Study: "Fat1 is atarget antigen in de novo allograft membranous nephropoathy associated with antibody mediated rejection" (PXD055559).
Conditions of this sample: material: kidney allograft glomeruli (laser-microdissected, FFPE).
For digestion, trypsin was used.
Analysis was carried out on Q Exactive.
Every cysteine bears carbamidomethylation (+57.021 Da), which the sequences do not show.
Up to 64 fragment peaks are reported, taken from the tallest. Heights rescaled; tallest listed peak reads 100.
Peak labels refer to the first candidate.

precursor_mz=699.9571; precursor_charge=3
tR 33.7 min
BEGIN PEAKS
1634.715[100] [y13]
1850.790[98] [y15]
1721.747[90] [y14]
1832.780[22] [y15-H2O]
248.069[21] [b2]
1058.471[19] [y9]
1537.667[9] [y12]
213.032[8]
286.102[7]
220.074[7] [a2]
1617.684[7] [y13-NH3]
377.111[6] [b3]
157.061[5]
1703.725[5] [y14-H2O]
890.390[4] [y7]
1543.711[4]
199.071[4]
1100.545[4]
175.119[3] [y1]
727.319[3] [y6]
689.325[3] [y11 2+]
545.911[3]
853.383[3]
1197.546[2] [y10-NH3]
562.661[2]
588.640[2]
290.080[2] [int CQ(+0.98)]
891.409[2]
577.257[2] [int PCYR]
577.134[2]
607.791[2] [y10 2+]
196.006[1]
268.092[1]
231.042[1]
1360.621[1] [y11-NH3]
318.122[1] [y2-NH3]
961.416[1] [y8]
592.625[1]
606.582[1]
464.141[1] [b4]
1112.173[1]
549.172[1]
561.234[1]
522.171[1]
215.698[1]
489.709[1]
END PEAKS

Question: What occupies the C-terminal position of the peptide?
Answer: R = arginine.

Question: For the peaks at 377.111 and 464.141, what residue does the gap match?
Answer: The observed gap, 87.030, agrees with the residue mass of serine (S), 87.032.

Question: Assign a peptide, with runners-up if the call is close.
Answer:
#1 SCQ(+0.98)SPCYRPAYGSTFCR (0.99)

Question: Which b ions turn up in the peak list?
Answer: b2, b3 and b4.

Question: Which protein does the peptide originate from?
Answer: Keratin-associated protein 13-2 (KRTAP13-2, Q52LG2), residues 156 to 172.

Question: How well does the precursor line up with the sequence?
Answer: Taking 699.9574 as the calculated m/z, the error equals -0.4 ppm.

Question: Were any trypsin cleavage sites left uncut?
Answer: No missed sites.